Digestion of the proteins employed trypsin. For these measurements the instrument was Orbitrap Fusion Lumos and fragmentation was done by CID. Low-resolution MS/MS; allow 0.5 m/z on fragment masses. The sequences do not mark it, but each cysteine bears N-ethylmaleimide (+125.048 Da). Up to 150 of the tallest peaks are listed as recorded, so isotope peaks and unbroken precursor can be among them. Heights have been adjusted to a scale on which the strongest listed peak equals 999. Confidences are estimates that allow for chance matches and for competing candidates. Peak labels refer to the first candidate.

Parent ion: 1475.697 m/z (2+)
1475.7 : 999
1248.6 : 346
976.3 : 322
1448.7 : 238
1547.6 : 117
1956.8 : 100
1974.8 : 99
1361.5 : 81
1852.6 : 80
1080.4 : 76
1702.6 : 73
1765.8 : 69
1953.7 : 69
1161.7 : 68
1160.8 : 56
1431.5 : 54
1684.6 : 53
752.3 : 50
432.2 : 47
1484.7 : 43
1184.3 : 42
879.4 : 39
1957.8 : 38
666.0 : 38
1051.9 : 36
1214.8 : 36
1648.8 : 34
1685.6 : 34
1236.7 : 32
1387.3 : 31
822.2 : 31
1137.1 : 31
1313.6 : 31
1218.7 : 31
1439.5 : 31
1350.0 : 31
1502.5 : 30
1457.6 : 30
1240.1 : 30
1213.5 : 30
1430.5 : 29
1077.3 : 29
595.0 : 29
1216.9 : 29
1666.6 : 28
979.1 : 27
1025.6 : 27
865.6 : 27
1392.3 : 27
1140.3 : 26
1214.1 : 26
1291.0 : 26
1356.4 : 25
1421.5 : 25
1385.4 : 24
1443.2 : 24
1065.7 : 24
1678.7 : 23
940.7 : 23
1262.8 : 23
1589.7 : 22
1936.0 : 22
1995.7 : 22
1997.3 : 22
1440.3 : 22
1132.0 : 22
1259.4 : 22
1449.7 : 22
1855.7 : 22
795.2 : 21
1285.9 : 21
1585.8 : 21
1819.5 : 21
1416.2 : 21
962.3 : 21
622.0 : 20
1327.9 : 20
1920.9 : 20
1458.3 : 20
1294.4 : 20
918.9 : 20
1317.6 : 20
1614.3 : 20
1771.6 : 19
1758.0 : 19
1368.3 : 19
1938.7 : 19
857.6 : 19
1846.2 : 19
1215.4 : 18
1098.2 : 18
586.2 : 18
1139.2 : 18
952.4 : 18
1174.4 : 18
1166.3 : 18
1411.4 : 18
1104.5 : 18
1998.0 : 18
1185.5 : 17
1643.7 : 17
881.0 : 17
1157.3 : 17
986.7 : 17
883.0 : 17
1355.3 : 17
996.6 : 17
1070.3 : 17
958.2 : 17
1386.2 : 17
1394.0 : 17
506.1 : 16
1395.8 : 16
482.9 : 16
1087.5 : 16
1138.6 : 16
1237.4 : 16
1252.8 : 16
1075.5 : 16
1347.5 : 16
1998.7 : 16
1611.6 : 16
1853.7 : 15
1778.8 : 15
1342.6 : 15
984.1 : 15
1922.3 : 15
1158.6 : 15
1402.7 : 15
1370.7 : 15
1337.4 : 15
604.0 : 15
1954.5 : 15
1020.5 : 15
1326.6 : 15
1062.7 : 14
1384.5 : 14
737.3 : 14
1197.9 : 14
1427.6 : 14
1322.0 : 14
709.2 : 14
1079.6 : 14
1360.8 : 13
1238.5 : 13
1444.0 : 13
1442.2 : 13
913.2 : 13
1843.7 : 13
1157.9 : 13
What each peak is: 1248.6 [y13], 976.3 [y10], 1448.7 [y15], 1547.6 [y16], 1956.8 [b19-18], 1974.8 [b19], 1361.5 [y14], 1852.6 [y19], 1080.4 [b10-18], 1702.6 [b16], 1765.8 [y18], 1953.7 [y20], 1161.7 [y12], 1431.5 [y15-17], 1684.6 [b16-18], 752.3 [b7-18], 432.2 [y4], 1484.7 [b14-18], 879.4 [y9], 822.2 [y8], 1502.5 [b14], 1430.5 [y15-18], 595.0 [y5], 1385.4 [b13-18], 1678.7 [y17], 1589.7 [b15], 1449.7 [y15 isotope], 1104.5 [y11], 1070.3 [a10], 1386.2 [b13-18 isotope], 1087.5 [y11-17], 1853.7 [y19 isotope]
Peptide matches:
1. EQGGGCILNTSSMVSISGQPGGVAYPTSK, probability 0.99
Chemical formula: C124H200N34O45S2
Calculated mass: 2949.3848 Da
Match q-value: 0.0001
Measured neutral mass: 2949.379 Da
Order not shown by the fragments: E1-N9, G22-A24, P26-K29